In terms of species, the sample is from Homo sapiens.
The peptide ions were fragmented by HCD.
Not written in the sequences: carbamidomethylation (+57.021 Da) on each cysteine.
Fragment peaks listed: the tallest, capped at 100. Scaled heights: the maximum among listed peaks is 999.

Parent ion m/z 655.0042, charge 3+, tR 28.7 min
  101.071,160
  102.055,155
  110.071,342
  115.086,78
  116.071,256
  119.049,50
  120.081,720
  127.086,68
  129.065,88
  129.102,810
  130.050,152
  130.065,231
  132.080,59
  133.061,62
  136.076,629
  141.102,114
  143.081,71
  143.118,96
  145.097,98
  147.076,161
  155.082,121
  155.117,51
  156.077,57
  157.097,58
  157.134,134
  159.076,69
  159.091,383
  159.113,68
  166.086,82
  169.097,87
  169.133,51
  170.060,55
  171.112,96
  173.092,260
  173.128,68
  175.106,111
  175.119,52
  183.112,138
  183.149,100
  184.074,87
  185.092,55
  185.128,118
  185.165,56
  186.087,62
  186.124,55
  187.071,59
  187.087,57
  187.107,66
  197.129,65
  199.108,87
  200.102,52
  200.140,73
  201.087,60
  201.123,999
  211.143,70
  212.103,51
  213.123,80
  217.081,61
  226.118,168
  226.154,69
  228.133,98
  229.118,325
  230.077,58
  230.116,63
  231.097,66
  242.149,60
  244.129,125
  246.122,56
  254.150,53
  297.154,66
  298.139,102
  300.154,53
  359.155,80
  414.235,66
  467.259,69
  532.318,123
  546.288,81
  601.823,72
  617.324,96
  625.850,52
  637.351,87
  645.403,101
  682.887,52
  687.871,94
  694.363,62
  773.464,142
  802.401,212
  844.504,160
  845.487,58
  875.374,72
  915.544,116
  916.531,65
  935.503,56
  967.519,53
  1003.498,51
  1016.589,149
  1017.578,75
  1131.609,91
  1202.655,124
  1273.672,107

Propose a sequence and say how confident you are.
* DLSSWTAADTAAQITQRK - 0.99

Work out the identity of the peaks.
101.071 -> imm. Q, 129.102 -> y1-H2O, 159.091 -> imm. W, 201.123 -> a2, 226.118 -> int. TAA-H2O, 229.118 -> b2, 244.129 -> int. TAA, 298.139 -> b3-H2O, 359.155 -> int. TAAD, 414.235 -> y7-NH3++, 532.318 -> y4, 601.823 -> y11++, 637.351 -> y12++, 645.403 -> y5, 687.871 -> y13++, 773.464 -> y6, 844.504 -> y7, 915.544 -> y8, 1016.589 -> y9, 1131.609 -> y10, 1202.655 -> y11, 1273.672 -> y12

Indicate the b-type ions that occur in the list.
b2.

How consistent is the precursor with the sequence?
Calc. m/z 655.0008, error +5.1 ppm.

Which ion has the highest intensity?
The ion a2 gives the peak at m/z 201.123; it corresponds to the first 2 residues (DL), charge 1+, minus CO.

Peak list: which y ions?
y4, y5, y6, y7, y8, y9, y10, y11, y12 and y13.